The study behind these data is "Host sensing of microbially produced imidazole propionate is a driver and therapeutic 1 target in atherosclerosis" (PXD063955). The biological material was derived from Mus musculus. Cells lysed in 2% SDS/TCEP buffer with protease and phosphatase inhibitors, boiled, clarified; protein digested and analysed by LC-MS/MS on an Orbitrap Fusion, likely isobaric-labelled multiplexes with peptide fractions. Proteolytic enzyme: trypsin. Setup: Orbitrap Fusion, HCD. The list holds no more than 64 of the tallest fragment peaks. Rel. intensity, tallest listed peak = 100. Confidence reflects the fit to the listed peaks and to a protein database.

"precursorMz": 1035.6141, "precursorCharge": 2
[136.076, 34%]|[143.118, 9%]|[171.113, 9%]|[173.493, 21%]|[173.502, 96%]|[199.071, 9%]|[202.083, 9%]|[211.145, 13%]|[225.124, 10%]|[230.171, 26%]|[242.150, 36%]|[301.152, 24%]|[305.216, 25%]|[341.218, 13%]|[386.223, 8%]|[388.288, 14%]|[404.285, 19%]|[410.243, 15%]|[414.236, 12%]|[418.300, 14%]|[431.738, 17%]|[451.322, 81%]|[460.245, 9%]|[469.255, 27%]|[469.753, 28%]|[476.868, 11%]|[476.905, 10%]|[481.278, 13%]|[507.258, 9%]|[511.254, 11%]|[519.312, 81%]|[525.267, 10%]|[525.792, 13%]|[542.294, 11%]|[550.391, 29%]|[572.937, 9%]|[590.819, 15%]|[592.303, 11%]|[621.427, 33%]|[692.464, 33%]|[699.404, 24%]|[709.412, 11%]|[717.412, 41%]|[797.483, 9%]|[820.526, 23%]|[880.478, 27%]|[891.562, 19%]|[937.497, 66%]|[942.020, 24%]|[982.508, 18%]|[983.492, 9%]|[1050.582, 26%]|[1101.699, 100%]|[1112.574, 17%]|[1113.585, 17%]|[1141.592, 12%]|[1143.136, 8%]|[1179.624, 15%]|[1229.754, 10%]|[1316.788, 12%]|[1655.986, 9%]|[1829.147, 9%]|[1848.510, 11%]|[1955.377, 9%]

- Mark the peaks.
  1101.699 [y8], 451.322 [y1], 242.150 [b2], 692.464 [y4], 621.427 [y3], 550.391 [y2], 305.216 [intact tag], 301.152 [int(VSN)], 820.526 [y5], 891.562 [y6], 410.243 [b4-18], 341.218 [b3], 481.278 [int(PLAQA)], 1316.788 [y10], 414.236 [int(SNVL)], 542.294 [b5], 525.267 [b5-17], 1229.754 [y9], 225.124 [b2-17]

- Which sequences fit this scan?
  LQVSNVLSQPLAQAAVK[TMTpro]
How sure: near certain, 99%

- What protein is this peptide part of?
  Dolichyl-diphosphooligosaccharide--protein glycosyltransferase subunit 2 (Rpn2, Q9DBG6), residues 290 to 306.

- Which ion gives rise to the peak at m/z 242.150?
  Ion b2 is the peak at m/z 242.150: the first 2 residues (LQ), charge 1+.